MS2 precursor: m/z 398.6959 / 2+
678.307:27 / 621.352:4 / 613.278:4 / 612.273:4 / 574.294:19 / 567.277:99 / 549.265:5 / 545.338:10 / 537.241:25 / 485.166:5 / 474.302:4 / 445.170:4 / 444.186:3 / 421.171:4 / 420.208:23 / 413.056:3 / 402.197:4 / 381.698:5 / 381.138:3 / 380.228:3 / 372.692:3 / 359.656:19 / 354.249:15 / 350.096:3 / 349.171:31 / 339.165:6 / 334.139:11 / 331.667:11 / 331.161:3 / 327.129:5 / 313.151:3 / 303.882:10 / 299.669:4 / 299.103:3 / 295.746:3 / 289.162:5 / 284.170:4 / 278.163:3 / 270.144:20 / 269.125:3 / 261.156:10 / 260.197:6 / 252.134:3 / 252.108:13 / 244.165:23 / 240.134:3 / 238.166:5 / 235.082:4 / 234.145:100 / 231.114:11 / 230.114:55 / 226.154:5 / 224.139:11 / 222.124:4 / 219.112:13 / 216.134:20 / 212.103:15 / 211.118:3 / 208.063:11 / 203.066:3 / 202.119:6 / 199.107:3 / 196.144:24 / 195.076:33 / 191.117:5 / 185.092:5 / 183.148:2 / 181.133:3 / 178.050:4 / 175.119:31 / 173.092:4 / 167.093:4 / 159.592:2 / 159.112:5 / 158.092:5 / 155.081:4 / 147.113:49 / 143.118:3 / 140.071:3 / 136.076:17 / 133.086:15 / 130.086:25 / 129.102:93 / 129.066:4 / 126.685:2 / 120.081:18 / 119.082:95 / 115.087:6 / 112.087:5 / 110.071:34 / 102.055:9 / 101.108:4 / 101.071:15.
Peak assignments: 101.071: immonium Q | 101.108: immonium K | 120.081: immonium F | 129.102: y1-H2O | 130.086: y1-NH3 | 147.113: y1 | 202.119: a2 | 212.103: b2-H2O | 216.134: y2-H2O | 230.114: b2 | 234.145: y2 | 331.161: y3-H2O | 334.139: int. FAD | 339.165: y6-H2O++ | 349.171: y3 | 402.197: y4-H2O | 420.208: y4 | 421.171: int. FADS | 549.265: y5-H2O | 567.277: y5 | 678.307: y6-NH3
Possible identities:
1. TQFADSK | 0.99
Modified residues: none
Theoretical neutral mass: 795.3763 Da
Mass error: +1.2 ppm
Intensity explained: 48%
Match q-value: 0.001
Taxon: Homo sapiens
Measured neutral mass: 795.377 Da
Residues whose order the peaks leave open: T1-Q2

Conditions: Material from Homo sapiens was analysed. Sample conditions: material: right atrium biopsy; clinical group: mitral valve regurgitation; fraction: 6. The protease here was trypsin. Acquisition details: instrument Q Exactive, fragmentation HCD.